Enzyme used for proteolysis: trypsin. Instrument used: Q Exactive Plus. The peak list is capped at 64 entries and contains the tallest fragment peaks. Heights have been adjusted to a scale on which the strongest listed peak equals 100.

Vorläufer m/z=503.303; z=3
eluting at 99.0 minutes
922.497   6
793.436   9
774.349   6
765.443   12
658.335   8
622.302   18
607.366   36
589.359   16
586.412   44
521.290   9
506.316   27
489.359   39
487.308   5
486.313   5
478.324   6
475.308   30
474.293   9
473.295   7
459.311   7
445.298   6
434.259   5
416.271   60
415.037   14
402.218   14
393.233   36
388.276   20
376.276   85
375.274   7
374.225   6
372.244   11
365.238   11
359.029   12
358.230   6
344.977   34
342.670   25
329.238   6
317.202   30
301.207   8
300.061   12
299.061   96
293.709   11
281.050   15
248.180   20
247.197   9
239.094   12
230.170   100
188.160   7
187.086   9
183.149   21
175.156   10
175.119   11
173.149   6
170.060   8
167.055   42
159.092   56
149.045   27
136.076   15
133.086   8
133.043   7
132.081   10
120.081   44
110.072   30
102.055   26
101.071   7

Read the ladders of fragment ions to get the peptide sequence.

The precursor ion (m/z 503.303, charge 3+) has a neutral mass of 1506.887 Da.

y-ion ladder, read starting at the C-terminus, from H2O plus a proton (19.018):
y1 376.276: +357.258 = K(+229.16)
y2 489.359: +113.083 = L/I
y3 586.412: +97.053 = P
What is left from the last y ion to MH+: 921.48 = unidentified residues

Stepping through the b ions from the N-terminus, beginning from a proton (1.007):
b1 393.233: +392.226 = Y with the terminal +229.16
b2 506.316: +113.083 = L/I
b3 607.366: +101.050 = T
b4 793.436: +186.070 = W

Across the two ladders, b 793.436 to the complement of y 586.412: 129.05 = E

Result: [TMT6plex]-YLTWEPLK[TMT6plex], 1506.885 Da (calculated). The mass differences alone cannot distinguish L from I.

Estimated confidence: 0.99
Identified fragments: y1 = 376.276, y2 = 489.359, y3 = 586.412, y3^2 = 293.709, y4^2 = 358.230, b1 = 393.233, b2 = 506.316, b3 = 607.366, b4 = 793.436, b3-H2O = 589.359, a1 = 365.238, a2 = 478.324, a4 = 765.443, imm. E = 102.055, imm. Y = 136.076, imm. W = 159.092, tag ion = 230.170